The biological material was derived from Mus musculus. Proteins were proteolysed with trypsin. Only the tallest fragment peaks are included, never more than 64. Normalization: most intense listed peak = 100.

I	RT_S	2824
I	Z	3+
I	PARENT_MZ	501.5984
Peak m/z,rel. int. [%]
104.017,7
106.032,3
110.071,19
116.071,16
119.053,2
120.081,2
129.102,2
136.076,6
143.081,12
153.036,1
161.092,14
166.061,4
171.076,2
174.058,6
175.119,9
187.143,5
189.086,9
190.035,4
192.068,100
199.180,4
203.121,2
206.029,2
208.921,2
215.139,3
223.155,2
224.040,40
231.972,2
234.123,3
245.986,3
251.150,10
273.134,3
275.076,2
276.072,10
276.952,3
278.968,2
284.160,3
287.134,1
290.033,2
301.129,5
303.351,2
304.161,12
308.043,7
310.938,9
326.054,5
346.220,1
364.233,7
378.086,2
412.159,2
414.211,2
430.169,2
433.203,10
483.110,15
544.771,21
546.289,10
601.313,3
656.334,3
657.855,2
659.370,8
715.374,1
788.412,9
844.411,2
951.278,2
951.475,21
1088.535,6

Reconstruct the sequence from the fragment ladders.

The precursor at m/z 501.5984 with charge 3+ has a neutral mass of 1501.773 Da.

y ions: C-terminus first, starting mass water plus a proton (19.018):
y1 175.119: +156.101 = R
y2 304.161: +129.042 = E
y3 433.203: +129.042 = E
y4 546.289: +113.086 = L/I
y5 659.370: +113.081 = L/I
y6 788.412: +129.042 = E
y7 951.475: +163.063 = Y
y8 1088.535: +137.060 = H
MH+ exceeds the last y ion by 414.25, corresponding to a stretch of undetermined residues

Start at 1.007 (a proton) and follow the b series from the N-terminus:
b2 189.086: +188.079 = a mass that would fit G + M, or S + T
b ion 715.374: +526.288 = a stretch of undetermined residues
b ion 844.411: +129.037 = E

Between the cleavages of b 189.086 and y 1088.535, by the precursor mass: 226.17 = perhaps L/I + L/I

Result: [188.079][226.17]HYELLEER, incomplete where a mass is shown. Read L as L or I.

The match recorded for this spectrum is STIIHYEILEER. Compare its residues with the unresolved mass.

The gap of 188.079 is ST, calculated 188.080.
The gap of 226.17 is II, calculated 226.168.
Total: 1501.778 Da calculated, 1501.773 Da from the precursor.

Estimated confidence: 99%
Assigned peaks:
m/z 544.771: y8++
m/z 951.475: y7
m/z 110.071: immonium H
m/z 161.092: a2
m/z 304.161: y2
m/z 546.289: y4
m/z 433.203: y3
m/z 189.086: b2
m/z 788.412: y6
m/z 175.119: y1
m/z 659.370: y5
m/z 364.233: IIH internal
m/z 1088.535: y8
m/z 136.076: immonium Y
m/z 601.313: y9++
m/z 284.160: b3-H2O
m/z 844.411: b7
m/z 414.211: IHY internal
m/z 430.169: HYE internal
m/z 657.855: y10++
m/z 412.159: HYE-H2O internal
m/z 171.076: b2-H2O
m/z 715.374: b6
m/z 287.134: y2-NH3